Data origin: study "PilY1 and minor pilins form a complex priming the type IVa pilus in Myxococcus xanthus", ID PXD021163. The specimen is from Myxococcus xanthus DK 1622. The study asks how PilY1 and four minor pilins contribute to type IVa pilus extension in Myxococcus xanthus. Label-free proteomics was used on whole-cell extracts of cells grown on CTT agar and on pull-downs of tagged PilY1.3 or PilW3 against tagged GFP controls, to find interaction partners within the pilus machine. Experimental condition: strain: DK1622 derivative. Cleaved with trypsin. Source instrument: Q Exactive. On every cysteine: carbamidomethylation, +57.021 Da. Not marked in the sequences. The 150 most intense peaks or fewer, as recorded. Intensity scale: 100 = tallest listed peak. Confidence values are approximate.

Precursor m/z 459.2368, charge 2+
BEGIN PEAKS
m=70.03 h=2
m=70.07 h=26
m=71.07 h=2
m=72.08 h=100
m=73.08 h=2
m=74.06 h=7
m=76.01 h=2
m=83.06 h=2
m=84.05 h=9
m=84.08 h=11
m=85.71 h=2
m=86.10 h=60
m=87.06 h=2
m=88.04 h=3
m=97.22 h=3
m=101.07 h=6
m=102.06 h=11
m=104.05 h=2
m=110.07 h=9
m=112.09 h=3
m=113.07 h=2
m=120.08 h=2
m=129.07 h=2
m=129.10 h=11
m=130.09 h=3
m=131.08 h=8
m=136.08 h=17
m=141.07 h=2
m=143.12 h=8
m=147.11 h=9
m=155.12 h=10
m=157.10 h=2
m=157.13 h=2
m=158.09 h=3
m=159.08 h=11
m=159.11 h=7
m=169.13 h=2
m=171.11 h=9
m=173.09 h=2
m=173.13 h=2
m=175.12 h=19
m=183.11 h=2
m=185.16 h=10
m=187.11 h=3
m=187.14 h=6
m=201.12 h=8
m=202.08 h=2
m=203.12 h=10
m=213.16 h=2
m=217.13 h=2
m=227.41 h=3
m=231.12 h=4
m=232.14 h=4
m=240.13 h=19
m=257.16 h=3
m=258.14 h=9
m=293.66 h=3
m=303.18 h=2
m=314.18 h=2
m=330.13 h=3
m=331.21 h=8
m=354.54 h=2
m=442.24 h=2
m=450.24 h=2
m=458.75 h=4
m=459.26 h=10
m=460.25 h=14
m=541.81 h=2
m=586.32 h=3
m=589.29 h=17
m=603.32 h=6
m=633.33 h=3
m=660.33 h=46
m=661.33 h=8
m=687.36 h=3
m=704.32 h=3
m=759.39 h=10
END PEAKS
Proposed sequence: ASVAEEVGR
Probability correct: 0.99
PTMs: none; Matched intensity: 53%; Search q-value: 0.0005; Species: Myxococcus xanthus; Observed mass: 916.459 Da; Order not fixed by the main ion series: A1-S2
Marked peaks: imm. V at 72.08 | imm. V isotope at 73.08 | imm. E-H2O at 84.05 | imm. E at 102.06 | imm. R-NH3 at 112.09 | internal VG-CO at 129.10 | a2 at 131.08 | b2-H2O at 141.07 | internal VA-CO at 143.12 | internal VG at 157.10 | y1-NH3 at 158.09 | b2 at 159.08 | internal SV-CO at 159.11 | internal VA at 171.11 | y1 at 175.12 | internal SV at 187.11 | y2 at 232.14 | b3-H2O at 240.13 | b3 at 258.14 | y3-NH3 at 314.18 | internal AEE at 330.13 | y3 at 331.21 | y4-H2O at 442.24 | y5 at 589.29 | y6 at 660.33 | y6 isotope at 661.33 | y7 at 759.39